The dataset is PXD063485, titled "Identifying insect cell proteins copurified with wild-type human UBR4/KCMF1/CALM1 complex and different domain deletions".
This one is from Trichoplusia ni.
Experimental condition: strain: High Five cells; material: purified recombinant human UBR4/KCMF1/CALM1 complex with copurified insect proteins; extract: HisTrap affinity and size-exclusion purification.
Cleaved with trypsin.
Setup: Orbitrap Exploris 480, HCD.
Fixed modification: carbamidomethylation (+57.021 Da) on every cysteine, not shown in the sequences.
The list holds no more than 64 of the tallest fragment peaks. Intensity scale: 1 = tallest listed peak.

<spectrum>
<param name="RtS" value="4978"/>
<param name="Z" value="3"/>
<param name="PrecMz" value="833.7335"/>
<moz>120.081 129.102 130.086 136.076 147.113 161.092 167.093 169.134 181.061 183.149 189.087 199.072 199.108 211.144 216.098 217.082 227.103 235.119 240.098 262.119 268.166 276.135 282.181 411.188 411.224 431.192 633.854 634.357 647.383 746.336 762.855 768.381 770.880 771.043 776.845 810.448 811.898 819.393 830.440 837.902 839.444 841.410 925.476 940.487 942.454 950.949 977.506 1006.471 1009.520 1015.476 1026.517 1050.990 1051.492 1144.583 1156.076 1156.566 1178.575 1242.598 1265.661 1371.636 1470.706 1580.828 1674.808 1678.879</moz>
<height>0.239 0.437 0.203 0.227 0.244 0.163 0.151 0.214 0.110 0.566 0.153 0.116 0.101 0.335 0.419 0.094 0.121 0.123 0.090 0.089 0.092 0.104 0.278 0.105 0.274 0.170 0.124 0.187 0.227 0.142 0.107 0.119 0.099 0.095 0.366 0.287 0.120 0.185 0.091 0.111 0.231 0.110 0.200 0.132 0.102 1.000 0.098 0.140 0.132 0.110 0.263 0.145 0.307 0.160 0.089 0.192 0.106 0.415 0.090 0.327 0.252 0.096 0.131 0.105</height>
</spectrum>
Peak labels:
* 147.11 = y1
* 647.38 = y6
* 810.45 = y7
* 925.48 = y8
* 1026.52 = y9
* 1242.60 = y11
* 1371.64 = y12
* 1470.71 = y13
* 1674.81 = y15
* 837.90 = y15^2+
* 950.95 = y17^2+
* 1015.48 = y18^2+
* 1050.99 = y19^2+
* 771.04 = y21^3+
* 189.09 = b2
* 129.10 = y1-H2O
* 130.09 = y1-NH3
* 1006.47 = y18-H2O^2+
* 161.09 = a2
* 183.15 = internal PL-CO
* 199.07 = internal ES-H2O
* 199.11 = internal EP-CO
* 211.14 = internal PL
* 217.08 = internal ES
* 227.10 = internal EP
* 282.18 = internal PLA
* 411.22 = internal PLAE
* 431.19 = internal PEGF
* 120.08 = immonium F
* 136.08 = immonium Y
* 1051.49 = y19^2+ isotope
Proposed peptide: TSPLAEPEGFVESETDYSSIRGK [0.99]
Modifications: none
Formula: C108H167N27O41
Calculated mass: 2498.1813 Da
Mass error: -1.0 ppm
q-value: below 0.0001